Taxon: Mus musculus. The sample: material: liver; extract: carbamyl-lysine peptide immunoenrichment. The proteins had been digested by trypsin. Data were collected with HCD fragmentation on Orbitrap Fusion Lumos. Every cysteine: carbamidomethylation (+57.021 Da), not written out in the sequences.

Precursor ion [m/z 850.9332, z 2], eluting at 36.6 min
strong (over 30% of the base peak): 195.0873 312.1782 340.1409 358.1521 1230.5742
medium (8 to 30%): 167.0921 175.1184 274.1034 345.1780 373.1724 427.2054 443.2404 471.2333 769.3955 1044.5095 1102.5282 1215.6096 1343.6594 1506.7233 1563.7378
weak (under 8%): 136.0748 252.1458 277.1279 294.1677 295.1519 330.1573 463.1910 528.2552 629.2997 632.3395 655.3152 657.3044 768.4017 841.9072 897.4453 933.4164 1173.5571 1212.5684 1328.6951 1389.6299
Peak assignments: 175.1184 y1 +R, 632.3395 y6, 769.3955 y7 +H, 1102.5282 y10 +GFE, 1215.6096 y11 +I, 1328.6951 y12 +I, 274.1034 b3 +SAD, 373.1724 b4 +V, 345.1780 a4
Sequence: SADVIIGFEHGTAVER
Certainty: 0.90
Runners-up: nothing close
Formula: C74H117N21O25 | Precursor error: -0.6 ppm | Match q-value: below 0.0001 | From protein: Bile salt export pump (Abcb11, Q9QY30) | Protein's organism: Mus musculus | Precursor neutral mass: 1699.852 Da